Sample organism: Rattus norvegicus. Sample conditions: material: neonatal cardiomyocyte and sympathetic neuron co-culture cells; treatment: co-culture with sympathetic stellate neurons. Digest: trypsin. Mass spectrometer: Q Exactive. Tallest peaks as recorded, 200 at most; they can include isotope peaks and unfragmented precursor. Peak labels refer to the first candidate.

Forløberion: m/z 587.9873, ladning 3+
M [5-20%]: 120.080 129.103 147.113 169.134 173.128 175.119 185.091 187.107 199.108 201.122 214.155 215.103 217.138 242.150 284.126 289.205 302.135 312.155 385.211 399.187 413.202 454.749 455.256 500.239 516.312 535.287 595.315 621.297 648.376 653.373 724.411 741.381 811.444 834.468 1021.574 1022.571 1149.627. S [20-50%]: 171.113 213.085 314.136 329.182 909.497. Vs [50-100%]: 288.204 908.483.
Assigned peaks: [(908.483, "y8"), (288.204, "y2"), (213.085, "internal-PD"), (314.136, "b3"), (329.182, "internal-SIQ"), (171.113, "a2"), (242.150, "internal-IQ"), (1021.574, "y9"), (811.444, "y7"), (173.128, "internal-SI-CO"), (187.107, "internal-VS"), (312.155, "internal-PDV"), (175.119, "y1"), (185.091, "internal-PS"), (199.108, "b2"), (201.122, "internal-SI"), (621.297, "internal-PSAHLD"), (454.749, "y8(2+)"), (413.202, "b4"), (653.373, "y5"), (385.211, "a4"), (595.315, "b6-H2O"), (724.411, "y6"), (516.312, "y4"), (399.187, "internal-PDVS"), (1022.571, "y9+i"), (302.135, "internal-DVS"), (214.155, "internal-IQ-CO"), (1149.627, "y10"), (500.239, "b5"), (289.205, "y2+i"), (741.381, "b7"), (284.126, "internal-DVS-H2O"), (215.103, "internal-DV")]
First choice: TPDVSIQLPSAHLDLR (0.99)
Mods: none
Calculated monoisotopic mass: 1760.9421 Da
Explained intensity: 83%
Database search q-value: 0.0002
Neutral mass: 1760.940 Da
Residues whose order the peaks leave open: T1-P2, L13-D14